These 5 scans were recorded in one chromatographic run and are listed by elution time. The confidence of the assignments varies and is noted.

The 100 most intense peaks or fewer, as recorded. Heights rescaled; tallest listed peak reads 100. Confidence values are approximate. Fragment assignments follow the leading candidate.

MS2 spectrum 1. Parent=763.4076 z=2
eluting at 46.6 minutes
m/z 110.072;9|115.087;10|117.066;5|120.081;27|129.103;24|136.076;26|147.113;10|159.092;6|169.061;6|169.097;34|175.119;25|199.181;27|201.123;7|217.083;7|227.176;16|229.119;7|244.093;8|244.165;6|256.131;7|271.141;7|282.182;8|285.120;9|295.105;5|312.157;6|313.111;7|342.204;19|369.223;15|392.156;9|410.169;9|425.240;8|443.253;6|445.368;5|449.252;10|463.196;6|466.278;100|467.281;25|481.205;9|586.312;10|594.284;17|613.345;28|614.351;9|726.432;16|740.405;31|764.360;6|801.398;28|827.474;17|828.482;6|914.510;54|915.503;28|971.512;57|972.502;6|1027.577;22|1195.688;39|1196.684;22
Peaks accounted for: imm. F = 120.081, b2-H2O = 169.061, int PA = 169.097, y1 = 175.119, int LS = 201.123, b3 = 244.093, int SPA = 256.131, int PAL = 282.182, b4-H2O = 313.111, y3 = 369.223, b5-H2O = 410.169, y4-NH3 = 449.252, y4 = 466.278, y4 isotope = 467.281, b6-H2O = 481.205, b7-H2O = 594.284, y5 = 613.345, y5 isotope = 614.351, y6 = 726.432, y7 = 827.474, y7 isotope = 828.482, y8 = 914.510, y9 = 1027.577, y11 = 1195.688, y11 isotope = 1196.684
Candidate: EGGSPALSTLFPPPR, probability 99%
Mods: none
Cleavages seen: 10 of 14
From protein: Solute carrier family 12 member 9 (Slc12a9, Q99MR3)
Species: Mus musculus
Residues whose order the peaks leave open: E1-G3, P5-A6

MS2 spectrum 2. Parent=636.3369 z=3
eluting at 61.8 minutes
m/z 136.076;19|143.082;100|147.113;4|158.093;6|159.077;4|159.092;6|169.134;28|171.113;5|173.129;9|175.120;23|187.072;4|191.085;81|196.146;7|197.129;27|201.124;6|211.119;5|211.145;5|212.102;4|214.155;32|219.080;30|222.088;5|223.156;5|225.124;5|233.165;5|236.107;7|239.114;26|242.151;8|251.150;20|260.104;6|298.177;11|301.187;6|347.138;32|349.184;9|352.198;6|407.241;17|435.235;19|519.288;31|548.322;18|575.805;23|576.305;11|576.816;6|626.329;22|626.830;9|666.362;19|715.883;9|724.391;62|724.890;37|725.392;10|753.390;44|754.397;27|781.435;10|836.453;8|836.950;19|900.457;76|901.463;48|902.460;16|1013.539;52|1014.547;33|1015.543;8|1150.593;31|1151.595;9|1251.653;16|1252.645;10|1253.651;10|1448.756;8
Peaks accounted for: y1-NH3 = 158.093, int PV-CO = 169.134, int GL = 171.113, int VT-CO = 173.129, y1 = 175.120, a2 = 191.085, int PV = 197.129, int VT = 201.124, int TH-CO = 211.119, int LP = 211.145, int QL-CO = 214.155, b2 = 219.080, int HL-CO = 223.156, int TH = 239.114, int QL = 242.151, int HL = 251.150, int PVT = 298.177, b3 = 347.138, y3 = 349.184, int THL = 352.198, int PVTH = 435.235, y5 = 519.288, int PVTHL = 548.322, y10++ = 575.805, y10++ isotope = 576.305, y11++ = 626.329, y11++ isotope = 626.830, y6 = 666.362, y13-NH3++ = 715.883, y13++ = 724.391, y13++ isotope = 724.890, y13++ 2nd isotope = 725.392, y7 = 753.390, y7 isotope = 754.397, y15-NH3++ = 836.453, y8 = 900.457, y8 isotope = 901.463, y8 2nd isotope = 902.460, y9 = 1013.539, y9 isotope = 1014.547, y9 2nd isotope = 1015.543, y10 = 1150.593, y10 isotope = 1151.595, y11 = 1251.653
Candidate: SMQLPVTHLFSFGLSSR, probability 99%
Mods: none
Cleavages seen: 12 of 16
From protein: GPI inositol-deacylase (Pgap1, Q3UUQ7)
Species: Mus musculus
Residues whose order the peaks leave open: S1-M2, P5-V6, G13-L14

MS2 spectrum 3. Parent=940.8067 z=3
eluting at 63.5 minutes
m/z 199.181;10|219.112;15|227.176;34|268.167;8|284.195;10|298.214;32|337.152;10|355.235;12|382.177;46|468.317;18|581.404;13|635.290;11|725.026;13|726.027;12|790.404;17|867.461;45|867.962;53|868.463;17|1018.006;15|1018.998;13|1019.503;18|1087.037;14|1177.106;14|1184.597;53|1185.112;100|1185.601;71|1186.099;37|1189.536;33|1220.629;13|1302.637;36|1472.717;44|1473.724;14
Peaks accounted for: b2 = 219.112, int APV = 268.167, b3 = 382.177, y16++ = 867.461, y16++ isotope = 867.962, y16++ 2nd isotope = 868.463, y19++ = 1018.006, y22++ = 1184.597
Candidate: AFYAPVHADDLREGAQYLMQAAGLGR, probability 60%; or anything else, probability 40%

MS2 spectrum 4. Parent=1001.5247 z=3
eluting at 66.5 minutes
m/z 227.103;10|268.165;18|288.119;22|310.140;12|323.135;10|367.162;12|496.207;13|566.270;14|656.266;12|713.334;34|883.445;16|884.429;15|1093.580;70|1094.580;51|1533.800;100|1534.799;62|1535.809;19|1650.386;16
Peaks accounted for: b2 = 227.103, int PLG = 268.165, int TGE = 288.119, b3-H2O = 310.140, b4-H2O = 367.162, b5-H2O = 496.207, y4 = 566.270, y5 = 713.334, y7 = 883.445, y9 = 1093.580, y9 isotope = 1094.580, y13 = 1533.800, y13 isotope = 1534.799, y13 2nd isotope = 1535.809
Candidate: EPTGESSGLQLLEKPELTPLGIFYNNR, probability 60%; or anything else, probability 40%

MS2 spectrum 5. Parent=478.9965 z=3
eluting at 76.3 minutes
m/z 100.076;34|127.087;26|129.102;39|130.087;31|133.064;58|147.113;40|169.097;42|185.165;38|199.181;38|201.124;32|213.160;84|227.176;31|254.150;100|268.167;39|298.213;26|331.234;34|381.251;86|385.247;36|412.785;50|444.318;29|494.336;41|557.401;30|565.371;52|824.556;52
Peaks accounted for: y1-H2O = 129.102, y1-NH3 = 130.087, y1 = 147.113, b3-H2O = 254.150, int PAV = 268.167, int IIA = 298.213, y3 = 331.234, int LPAV = 381.251, b4 = 385.247, y8++ = 412.785, y4 = 444.318, int PAVII = 494.336, y5 = 557.401, int PAVIIA = 565.371, y8 = 824.556
Candidate: ATVLLLPAVIIAIK, probability 90%
Mods: none
Cleavages seen: 6 of 13
From protein: Prominin-1 (Prom1, O54990)
Species: Mus musculus
Residues whose order the peaks leave open: A1-L4, P7-V9, A12-I13

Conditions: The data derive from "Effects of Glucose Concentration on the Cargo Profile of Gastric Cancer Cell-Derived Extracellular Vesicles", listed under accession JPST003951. The sample analysed here came from Mus musculus. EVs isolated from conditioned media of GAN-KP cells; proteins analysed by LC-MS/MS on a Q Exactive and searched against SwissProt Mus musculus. The sample: strain: GAN-KP gastric cancer cells; material: extracellular vesicles from conditioned medium. Digested with trypsin. Acquired on Q Exactive.